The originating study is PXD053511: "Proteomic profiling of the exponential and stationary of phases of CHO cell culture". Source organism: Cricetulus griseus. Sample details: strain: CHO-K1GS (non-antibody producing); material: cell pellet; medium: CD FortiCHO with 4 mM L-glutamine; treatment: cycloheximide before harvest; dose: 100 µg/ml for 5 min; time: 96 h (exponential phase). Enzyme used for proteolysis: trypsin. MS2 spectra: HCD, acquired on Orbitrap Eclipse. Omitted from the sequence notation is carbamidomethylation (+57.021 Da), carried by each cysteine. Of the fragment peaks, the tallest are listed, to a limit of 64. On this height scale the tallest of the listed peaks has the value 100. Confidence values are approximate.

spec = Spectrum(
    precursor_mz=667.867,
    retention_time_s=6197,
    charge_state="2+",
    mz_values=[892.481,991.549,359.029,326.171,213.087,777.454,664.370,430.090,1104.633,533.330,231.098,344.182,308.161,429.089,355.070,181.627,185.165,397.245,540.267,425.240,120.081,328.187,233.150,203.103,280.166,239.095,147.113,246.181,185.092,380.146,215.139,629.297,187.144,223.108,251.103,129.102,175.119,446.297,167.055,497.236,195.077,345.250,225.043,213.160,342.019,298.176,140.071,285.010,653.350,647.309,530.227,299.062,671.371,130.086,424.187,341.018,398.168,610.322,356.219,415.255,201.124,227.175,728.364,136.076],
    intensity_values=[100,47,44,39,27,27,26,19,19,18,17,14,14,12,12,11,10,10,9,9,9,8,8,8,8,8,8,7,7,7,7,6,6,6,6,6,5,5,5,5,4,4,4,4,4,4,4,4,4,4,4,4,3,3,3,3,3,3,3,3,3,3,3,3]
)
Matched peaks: 129.102 = y_1-H2O, 130.086 = y_1-NH3, 147.113 = y_1, 185.165 = int. LV-CO, 187.144 = int. TL-CO, 201.124 = int. TV, 203.103 = a_2, 213.087 = b_2-H2O, 213.160 = int. LV, 215.139 = int. TL, 231.098 = b_2, 246.181 = y_2, 326.171 = b_3-H2O, 328.187 = int. LVD, 344.182 = b_3, 345.250 = y_3, 425.240 = b_4-H2O, 446.297 = y_4, 533.330 = y_5, 540.267 = b_5-H2O, 653.350 = b_6-H2O, 664.370 = y_6, 777.454 = y_7, 892.481 = y_8, 991.549 = y_9, 1104.633 = y_10
Suggested sequence: ETLVDLMSTVVK (99%)
Modified residues: none; Molecular formula: C58H103N13O20S; Matched intensity: 62%; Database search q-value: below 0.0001; From protein: Nucleolar pre-ribosomal-associated protein 1 isoform X2 (Urb1, A0A9J7GZC6); Location: 1531-1542; Species: Cricetulus griseus; Measured neutral mass: 1333.719 Da